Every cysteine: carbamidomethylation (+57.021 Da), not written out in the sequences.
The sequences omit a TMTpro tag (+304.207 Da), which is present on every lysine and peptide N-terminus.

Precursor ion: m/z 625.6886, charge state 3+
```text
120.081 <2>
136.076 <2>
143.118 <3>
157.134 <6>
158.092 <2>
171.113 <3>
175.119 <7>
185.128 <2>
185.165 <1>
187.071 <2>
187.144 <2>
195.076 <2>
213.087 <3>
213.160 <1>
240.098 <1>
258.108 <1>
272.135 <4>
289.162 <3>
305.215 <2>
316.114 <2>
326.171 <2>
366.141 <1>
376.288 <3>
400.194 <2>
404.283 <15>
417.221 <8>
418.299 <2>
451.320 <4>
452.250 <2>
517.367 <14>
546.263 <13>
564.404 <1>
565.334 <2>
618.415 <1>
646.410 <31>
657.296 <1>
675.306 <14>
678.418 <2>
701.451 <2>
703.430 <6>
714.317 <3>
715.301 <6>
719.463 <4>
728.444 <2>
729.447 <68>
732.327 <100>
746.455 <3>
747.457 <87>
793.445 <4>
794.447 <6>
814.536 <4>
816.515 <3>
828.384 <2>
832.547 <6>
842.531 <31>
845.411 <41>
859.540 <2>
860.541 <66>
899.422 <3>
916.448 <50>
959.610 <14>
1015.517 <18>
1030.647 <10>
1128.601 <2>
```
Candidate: VLETLVALGEEQNR
Assignment confidence: 0.99
Modified residues: only the fixed ones; Molecular formula: C75[13C]7H140N20[15N]2O27; Calculated mass: 1874.0434 Da; Backbone bonds with an ion: 13 of 13; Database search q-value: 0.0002; From protein: HEAT repeat containing 5B (Heatr5b, A0ABK0LGW6); Residues: 1965-1978; Observed mass: 1874.044 Da; Residues the ladder does not order: none
Assigned peaks:
VA-CO internal 143.118
AL-CO internal 157.134
y1-NH3 158.092
VA internal 171.113
y1 175.119
AL internal 185.128
LV-CO internal 185.165
GE internal 187.071
LV internal 213.160
EQ-H2O internal 240.098
EQ internal 258.108
y2-NH3 272.135
y2 289.162
cleaved tag 305.215
GEE internal 316.114
a1 376.288
y3-NH3 400.194
b1 404.283
y3 417.221
b2 517.367
y4 546.263
a3 618.415
b3 646.410
y5-H2O 657.296
y5 675.306
y6-H2O 714.317
y6-NH3 715.301
a4 719.463
b4-H2O 729.447
y6 732.327
b4 747.457
y7-NH3 828.384
a5 832.547
b5-H2O 842.531
y7 845.411
b5 860.541
y8-NH3 899.422
y8 916.448
b6 959.610
y9 1015.517
b7 1030.647
y10 1128.601

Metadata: Organism: Rattus norvegicus. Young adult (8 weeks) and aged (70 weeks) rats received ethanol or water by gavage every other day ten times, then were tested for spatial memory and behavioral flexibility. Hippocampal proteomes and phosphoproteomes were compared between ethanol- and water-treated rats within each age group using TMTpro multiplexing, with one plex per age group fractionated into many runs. For digestion, trypsin was used. Measured on Q Exactive HF.